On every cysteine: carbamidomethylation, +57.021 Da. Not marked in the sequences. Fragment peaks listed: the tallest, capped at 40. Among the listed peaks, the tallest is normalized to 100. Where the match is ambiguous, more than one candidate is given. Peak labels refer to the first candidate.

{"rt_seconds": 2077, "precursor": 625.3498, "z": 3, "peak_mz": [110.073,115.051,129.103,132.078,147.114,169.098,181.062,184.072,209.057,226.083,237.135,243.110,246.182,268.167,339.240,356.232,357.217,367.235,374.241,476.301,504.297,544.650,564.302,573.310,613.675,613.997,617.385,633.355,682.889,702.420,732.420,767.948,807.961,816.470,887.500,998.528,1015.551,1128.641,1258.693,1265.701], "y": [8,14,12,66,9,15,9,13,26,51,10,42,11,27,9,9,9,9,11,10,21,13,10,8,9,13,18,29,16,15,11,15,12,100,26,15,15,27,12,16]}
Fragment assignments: y1 +K (147.114), y2 +V (246.182), y3 +Q (374.241), y7 (702.420), y9 +GQ (887.500), y10 +Q (1015.551), y11 +L (1128.641), y12 +H (1265.701), y12^2 (633.355), y13^2 +V (682.889), y14^2 +V (732.420), y15^2 +A (767.948), y16^2 +P (816.470), y16^3 (544.650), b2 +NQ (243.110), y1-H2O (129.103), y3-H2O (356.232), y3-NH3 (357.217), y10-NH3 (998.528), y16-NH3^2 (807.961), b2-NH3 (226.083), int PA (169.098), int VH (237.135), int PAV (268.167), int PAVV (367.235), int PAVVH (504.297), imm. H (110.073)
Proposed sequence: NQPAVVHLQGQGSAIQVK - secure
PTMs: none
Molecular formula: C81H136N26O25
Calculated mass: 1873.0170 Da
Mass error: +5.6 ppm
Measured neutral mass: 1873.028 Da
Order not shown by the fragments: N1-Q2, G10-Q11, G12-I15

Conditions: The sample was sourced from Homo sapiens. MS2 fragmentation method: HCD.